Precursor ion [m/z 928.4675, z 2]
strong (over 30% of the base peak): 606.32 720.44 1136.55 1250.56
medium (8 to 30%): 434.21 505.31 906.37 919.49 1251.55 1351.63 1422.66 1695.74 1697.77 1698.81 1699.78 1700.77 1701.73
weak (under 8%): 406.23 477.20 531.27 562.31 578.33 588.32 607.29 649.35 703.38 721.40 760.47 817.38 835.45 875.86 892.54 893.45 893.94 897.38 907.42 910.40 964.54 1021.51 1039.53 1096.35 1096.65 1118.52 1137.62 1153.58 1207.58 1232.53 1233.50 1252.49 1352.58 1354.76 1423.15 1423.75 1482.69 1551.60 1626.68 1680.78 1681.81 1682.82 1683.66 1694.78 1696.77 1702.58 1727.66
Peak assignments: 649.35 [y5], 720.44 [y6], 892.54 [y8], 1039.53 [y9], 1096.65 [y10], 1153.58 [y11], 1250.56 [y12], 1351.63 [y13], 1422.66 [y14], 434.21 [b1], 505.31 [b2], 606.32 [b3], 760.47 [b5], 964.54 [b7], 1136.55 [b9], 1207.58 [b10], 1354.76 [b11], 1482.69 [b12], 1681.81 [b14], 1232.53 [y12-18], 1233.50 [y12-17], 588.32 [b3-18], 1118.52 [b9-18], 406.23 [a1], 578.33 [a3], 919.49 [prec-18^2], 607.29 [b3 M+1], 721.40 [y6 M+1], 893.45 [y8 M+1], 1137.62 [b9 M+1], 1251.55 [y12 M+1], 1352.58 [y13 M+1], 1682.82 [b14 M+1]
Rank 1: (tmtpro)-EATPGGFGDAFQQAR, probability 0.99
Mods: a TMTpro tag on the N-terminus
Chemical formula: C75[13C]7H123N21[15N]2O26
Precursor error: +1.0 ppm
Share of listed intensity explained: 70%
Backbone bonds with an ion: 12 of 14
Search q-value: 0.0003
From protein: Cytoplasmic membrane protein FsxA (KY5_1164c, A0A291Q3J7)
Location: 145-159
Organism: Streptomyces formicae

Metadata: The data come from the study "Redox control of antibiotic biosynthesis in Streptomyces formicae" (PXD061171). This sample is of Streptomyces formicae origin. Sample conditions: material: whole-cell biomass; medium: SFM agar; time: 5 days growth. The proteins underwent trypsin digestion. How were the spectra acquired? On Orbitrap Eclipse, using CID. Fragment m/z values are accurate only to about 0.5.